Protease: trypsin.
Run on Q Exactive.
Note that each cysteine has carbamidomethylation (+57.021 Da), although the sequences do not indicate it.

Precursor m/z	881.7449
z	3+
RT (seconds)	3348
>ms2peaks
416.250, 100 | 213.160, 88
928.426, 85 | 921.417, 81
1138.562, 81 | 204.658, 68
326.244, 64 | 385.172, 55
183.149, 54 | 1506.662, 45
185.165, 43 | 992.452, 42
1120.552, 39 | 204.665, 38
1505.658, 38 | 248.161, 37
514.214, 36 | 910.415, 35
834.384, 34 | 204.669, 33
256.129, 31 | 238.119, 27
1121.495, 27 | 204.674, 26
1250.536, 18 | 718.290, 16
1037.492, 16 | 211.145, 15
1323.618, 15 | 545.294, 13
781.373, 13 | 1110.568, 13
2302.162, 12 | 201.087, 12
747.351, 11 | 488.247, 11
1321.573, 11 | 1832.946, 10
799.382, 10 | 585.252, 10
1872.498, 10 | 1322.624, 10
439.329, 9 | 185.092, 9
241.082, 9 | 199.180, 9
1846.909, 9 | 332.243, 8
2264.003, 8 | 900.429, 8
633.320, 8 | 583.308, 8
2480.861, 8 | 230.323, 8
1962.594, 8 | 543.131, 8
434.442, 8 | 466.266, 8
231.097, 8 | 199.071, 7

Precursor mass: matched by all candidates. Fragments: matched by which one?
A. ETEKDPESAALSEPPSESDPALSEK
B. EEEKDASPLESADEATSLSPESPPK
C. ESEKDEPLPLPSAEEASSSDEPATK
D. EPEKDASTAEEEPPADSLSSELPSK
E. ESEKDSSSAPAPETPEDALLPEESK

Option: C; peptide: ESEKDEPLPLPSAEEASSSDEPATK.

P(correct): 0.99
Explained peaks: 183.15 [int(PL-CO)] | 185.09 [int(PS)] | 199.07 [b2-H2O] | 201.09 [int(AE)] | 211.15 [int(PL)] | 238.12 [int(PSA-H2O)] | 248.16 [y2] | 256.13 [int(PSA)] | 385.17 [int(PSAE)] | 416.25 [y4] | 466.27 [int(PLPSA)] | 514.21 [int(PSAEE)] | 545.29 [y5] | 585.25 [int(PSAEEA)] | 718.29 [b6] | 747.35 [y7] | 834.38 [y8] | 900.43 [a8] | 910.42 [b8-H2O] | 921.42 [y9] | 928.43 [b8] | 992.45 [y10] | 1110.57 [a10] | 1120.55 [b10-H2O] | 1121.50 [y11] | 1138.56 [b10] | 1250.54 [y12] | 1321.57 [y13] | 1505.66 [y15] | 1506.66 [y15 13C]